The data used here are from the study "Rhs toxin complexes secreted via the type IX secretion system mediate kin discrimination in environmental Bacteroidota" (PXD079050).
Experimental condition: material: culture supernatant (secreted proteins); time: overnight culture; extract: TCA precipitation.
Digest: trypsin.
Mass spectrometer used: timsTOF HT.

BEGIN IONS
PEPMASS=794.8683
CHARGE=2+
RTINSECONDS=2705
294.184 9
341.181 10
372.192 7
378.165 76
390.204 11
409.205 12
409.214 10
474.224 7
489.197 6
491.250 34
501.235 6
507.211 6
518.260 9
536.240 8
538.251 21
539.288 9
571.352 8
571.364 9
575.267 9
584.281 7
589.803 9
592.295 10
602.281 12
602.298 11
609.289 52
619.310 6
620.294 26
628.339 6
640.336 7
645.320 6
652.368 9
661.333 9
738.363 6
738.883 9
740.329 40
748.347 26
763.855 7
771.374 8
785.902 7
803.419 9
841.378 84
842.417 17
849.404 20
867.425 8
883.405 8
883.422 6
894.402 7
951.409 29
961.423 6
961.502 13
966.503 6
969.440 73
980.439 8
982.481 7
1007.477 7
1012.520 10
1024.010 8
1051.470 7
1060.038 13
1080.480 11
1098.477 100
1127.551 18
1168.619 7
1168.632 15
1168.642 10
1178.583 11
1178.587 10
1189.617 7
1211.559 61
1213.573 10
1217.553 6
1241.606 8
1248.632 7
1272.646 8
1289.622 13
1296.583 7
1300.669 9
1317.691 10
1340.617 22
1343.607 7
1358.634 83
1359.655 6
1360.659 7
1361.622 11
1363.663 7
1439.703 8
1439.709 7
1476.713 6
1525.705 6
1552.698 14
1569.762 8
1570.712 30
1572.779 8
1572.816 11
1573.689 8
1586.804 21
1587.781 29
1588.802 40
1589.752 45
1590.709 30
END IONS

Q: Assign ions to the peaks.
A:
y9+	1098.477
y7+	841.378
y11+	1358.634
b3+	378.165
y8+	969.440
y10+	1211.559
y5+	609.289
y6+	740.329
b4+	491.250
b6+	748.347
b5+	620.294
y11-H2O+	1340.617
y4+	538.251
b7+	849.404
b5-H2O+	602.281
y3+	409.205
int(EFL)	390.204
y9-H2O+	1080.480
a5+	592.295
int(FLEQ)	518.260
y2+	294.184
b8+	980.439
b9+	1051.470
int(EFL-H2O)	372.192

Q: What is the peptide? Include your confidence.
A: TEFLEQTMAEDFK, 0.99

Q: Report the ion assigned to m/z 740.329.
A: m/z 740.329 is assigned as y6+, that is, the last 6 residues (MAEDFK), charge 1+.